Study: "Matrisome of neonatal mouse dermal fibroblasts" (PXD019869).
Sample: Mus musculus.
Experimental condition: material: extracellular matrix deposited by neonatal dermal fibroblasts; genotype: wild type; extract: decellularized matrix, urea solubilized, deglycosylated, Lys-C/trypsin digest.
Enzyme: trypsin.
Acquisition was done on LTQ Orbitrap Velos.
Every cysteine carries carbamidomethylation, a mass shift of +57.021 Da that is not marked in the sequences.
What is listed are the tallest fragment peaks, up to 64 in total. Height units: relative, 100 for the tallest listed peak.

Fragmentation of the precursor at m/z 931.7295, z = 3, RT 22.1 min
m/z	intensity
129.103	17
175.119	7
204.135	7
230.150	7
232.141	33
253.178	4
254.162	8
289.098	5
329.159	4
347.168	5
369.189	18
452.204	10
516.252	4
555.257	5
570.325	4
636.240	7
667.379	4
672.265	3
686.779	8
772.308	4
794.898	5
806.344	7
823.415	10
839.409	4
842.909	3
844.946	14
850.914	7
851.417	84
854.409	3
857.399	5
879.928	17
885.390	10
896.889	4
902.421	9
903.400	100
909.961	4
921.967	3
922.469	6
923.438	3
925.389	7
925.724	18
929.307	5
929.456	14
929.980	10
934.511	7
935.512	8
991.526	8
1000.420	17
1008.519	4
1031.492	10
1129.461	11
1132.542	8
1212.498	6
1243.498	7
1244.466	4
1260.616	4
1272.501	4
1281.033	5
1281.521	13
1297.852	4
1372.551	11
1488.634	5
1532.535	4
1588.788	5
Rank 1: RPDGEGCIDENECQTKPGICEN[+0.9840]GR with an M+1 precursor
ID confidence: probable, 90%
Alternative assignments: -
Modified residues: deamidation on N22; Molecular formula: C108H174N36O45S3; Monoisotopic mass: 2791.1596 Da; Intensity explained: 55%; Bond coverage: 18 of 23; Protein match: Fibrillin-1 (Fbn1, Q61554); Species: Mus musculus; Precursor neutral mass: 2792.167 Da (M+1 peak); Stretches of unproven order: R1-P2, G4-E5, G6-C7, G18-I19, C20-E21
Annotated peaks:
y1 175.119
int. TK 230.150
y2 232.141
b2 254.162
int. CQ 289.098
y3-H2O 329.159
y3 347.168
b3 369.189
y8++ 452.204
y9++ 516.252
b5 555.257
y5 636.240
int. PGICEN[+0.9840] 672.265
b12++ 686.779
b7 772.308
y7 806.344
a8 857.399
b8 885.390
y15++ 896.889
y8 903.400
prec-H2O+++ 925.389
prec-NH3+++ 925.724
b9 1000.420
y9 1031.492
b10 1129.461
y10 1132.542
y21++ 1212.498
b11 1243.498
y11 1260.616
b22-NH3++ 1272.501
b22++ 1281.033
b12 1372.551